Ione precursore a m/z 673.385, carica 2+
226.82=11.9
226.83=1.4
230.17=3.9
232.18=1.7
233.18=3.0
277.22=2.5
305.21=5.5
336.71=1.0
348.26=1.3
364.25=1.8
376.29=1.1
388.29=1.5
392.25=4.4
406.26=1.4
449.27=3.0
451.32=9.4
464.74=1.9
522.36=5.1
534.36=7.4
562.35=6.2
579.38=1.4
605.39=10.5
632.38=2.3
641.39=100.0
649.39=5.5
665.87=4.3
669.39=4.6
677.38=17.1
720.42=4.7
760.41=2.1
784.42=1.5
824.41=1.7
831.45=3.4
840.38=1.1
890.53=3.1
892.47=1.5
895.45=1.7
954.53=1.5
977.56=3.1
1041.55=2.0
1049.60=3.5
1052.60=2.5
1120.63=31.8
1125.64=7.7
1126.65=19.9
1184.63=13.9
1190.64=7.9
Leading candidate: [TMTpro]-SGIDM[Oxidation]AK[TMTpro] [99%]
Modified residues: a TMTpro tag on the N-terminus, oxidation on M5 and a TMTpro tag on K7
Formula: C45[13C]14H102N10[15N]4O18S
Calculated mass: 1344.7568 Da
Bonds covered: 6 of 6
Precursor neutral mass: 1344.755 Da
Interpreted peaks:
| m/z | ion |
|---|---|
| 641.39 | precursor-CH4SO^2 |
| 677.38 | b(4) |
| 605.39 | y(3)-CH4SO |
| 451.32 | y(1) |
| 534.36 | a(3) |
| 562.35 | b(3) |
| 649.39 | a(4) |
| 305.21 | intact tag |
| 522.36 | y(2) |
| 720.42 | y(4)-CH4SO |
| 669.39 | y(3) |
| 392.25 | b(1) |
| 831.45 | b(6)-CH4SO |
| 890.53 | y(6)-CH4SO |
| 449.27 | b(2) |
| 760.41 | b(5)-CH4SO |
| 364.25 | a(1) |
| 824.41 | b(5) |
| 895.45 | b(6) |
| 954.53 | y(6) |
| 784.42 | y(4) |

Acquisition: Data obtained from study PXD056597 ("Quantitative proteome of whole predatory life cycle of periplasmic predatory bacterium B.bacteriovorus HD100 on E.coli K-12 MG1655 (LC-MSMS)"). Biological source: Bdellovibrio bacteriovorus HD100. Sample details: strain: HD100 and K-12 MG1655; material: cell pellet; genotype: wild type; medium: Ca/HEPES buffer. Proteins were digested with trypsin. Instrument of acquisition: Orbitrap Fusion Lumos.